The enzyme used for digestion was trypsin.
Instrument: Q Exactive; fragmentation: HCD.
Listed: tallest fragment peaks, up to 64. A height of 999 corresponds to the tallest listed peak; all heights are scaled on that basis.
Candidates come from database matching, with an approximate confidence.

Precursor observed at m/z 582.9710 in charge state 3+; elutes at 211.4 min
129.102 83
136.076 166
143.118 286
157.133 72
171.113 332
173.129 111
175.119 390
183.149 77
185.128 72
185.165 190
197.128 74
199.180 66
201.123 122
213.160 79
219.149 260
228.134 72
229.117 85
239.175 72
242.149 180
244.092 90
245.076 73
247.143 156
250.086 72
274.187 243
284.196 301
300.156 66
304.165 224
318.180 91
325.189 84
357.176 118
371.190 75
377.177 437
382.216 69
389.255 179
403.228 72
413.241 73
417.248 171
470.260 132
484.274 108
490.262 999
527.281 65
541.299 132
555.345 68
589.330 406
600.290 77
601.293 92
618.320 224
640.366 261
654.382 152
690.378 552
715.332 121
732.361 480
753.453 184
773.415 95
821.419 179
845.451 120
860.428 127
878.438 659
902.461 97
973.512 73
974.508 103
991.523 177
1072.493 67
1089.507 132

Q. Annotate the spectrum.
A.
y1 +R 175.119
y3 +SD 377.177
y4 +L 490.262
y5 +Q 618.320
y6 +N 732.361
y7 +L 845.451
y9 +DE 1089.507
b2 +VF 247.143
b3 +G 304.165
b4 +I 417.248
b7 +IQD 773.415
b8 +E 902.461
y5-NH3 601.293
y6-NH3 715.332
y9-NH3 1072.493
y10-H2O++ 600.290
a2 219.149
a4 389.255
internal FGI 318.180
internal IQD 357.176
internal IIQD 470.260

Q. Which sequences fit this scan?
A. {"VFGIIQDELNQLSDR": "99%"}
Apparently also in the isolation window: VALVEAGIIGMTVSEVR (3+, m/z 581.99): b2 171.113, y2 274.187, b3 284.196, y3 403.228, y5 589.330, b7 640.366, y6 690.378, b8 753.453, y7 821.419, y8 878.438, y9 991.523